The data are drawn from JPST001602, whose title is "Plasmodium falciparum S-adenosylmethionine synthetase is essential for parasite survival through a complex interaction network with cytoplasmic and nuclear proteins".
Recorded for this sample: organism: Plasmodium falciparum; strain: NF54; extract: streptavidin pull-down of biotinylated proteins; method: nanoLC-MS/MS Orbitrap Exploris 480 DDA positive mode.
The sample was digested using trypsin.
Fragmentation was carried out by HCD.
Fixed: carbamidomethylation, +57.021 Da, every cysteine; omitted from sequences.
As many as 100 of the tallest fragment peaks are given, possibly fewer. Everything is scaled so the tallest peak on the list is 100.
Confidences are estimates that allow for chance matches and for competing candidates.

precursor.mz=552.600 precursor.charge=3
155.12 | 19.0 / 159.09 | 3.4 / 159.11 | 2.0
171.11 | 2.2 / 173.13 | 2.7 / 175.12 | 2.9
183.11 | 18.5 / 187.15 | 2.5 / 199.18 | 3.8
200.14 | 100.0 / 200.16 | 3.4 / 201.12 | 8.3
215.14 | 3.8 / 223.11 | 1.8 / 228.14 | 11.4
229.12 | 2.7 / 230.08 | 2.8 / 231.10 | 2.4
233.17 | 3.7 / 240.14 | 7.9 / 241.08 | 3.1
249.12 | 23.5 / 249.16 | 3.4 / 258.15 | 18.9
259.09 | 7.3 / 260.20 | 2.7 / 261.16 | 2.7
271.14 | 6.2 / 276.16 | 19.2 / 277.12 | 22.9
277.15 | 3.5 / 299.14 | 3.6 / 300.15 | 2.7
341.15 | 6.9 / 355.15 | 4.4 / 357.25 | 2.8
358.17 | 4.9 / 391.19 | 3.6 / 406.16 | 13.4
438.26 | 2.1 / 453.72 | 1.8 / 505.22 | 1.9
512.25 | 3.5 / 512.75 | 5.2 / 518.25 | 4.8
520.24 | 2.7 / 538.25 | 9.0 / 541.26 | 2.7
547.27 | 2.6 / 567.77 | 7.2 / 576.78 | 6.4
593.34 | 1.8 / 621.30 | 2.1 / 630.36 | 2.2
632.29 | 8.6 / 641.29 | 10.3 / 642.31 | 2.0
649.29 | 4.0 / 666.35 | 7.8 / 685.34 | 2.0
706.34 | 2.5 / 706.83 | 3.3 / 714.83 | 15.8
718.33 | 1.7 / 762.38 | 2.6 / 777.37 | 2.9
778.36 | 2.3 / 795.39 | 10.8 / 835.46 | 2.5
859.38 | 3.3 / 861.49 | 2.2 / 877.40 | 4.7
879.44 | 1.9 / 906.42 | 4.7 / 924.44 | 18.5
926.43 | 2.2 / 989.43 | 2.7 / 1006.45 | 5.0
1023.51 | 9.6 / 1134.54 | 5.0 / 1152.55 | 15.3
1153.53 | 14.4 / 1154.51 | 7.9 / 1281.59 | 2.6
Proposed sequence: NIFEEVEEKFDEK
Certainty: confident
Mods: none; Chemical formula: C74H110N16O27; Calculated mass: 1654.7726 Da; Share of listed intensity explained: 66%; Bond coverage: 10 of 12; Observed mass: 1654.778 Da
Peak assignments:
| m/z | ion |
|---|---|
| 200.14 | a2 |
| 201.12 | internal EV-28 |
| 228.14 | b2 |
| 229.12 | internal EV |
| 231.10 | internal EE-28 |
| 233.17 | internal IF-28 |
| 241.08 | internal EE-18 |
| 249.12 | internal FE-28 |
| 258.15 | y2-18 |
| 259.09 | internal EE |
| 261.16 | internal IF |
| 276.16 | y2 |
| 277.12 | internal FE |
| 391.19 | y3 |
| 406.16 | internal FEE |
| 453.72 | y7-18^2 |
| 512.25 | y8^2 |
| 520.24 | y4-18 |
| 538.25 | y4 |
| 567.77 | y9-18^2 |
| 576.78 | y9^2 |
| 632.29 | y10-18^2 |
| 641.29 | y10^2 |
| 666.35 | y5 |
| 714.83 | y11^2 |
| 762.38 | y12-18^2 |
| 777.37 | y6-18 |
| 778.36 | y6-17 |
| 795.39 | y6 |
| 906.42 | y7-18 |
| 924.44 | y7 |
| 1023.51 | y8 |
| 1134.54 | y9-18 |
| 1152.55 | y9 |
| 1281.59 | y10 |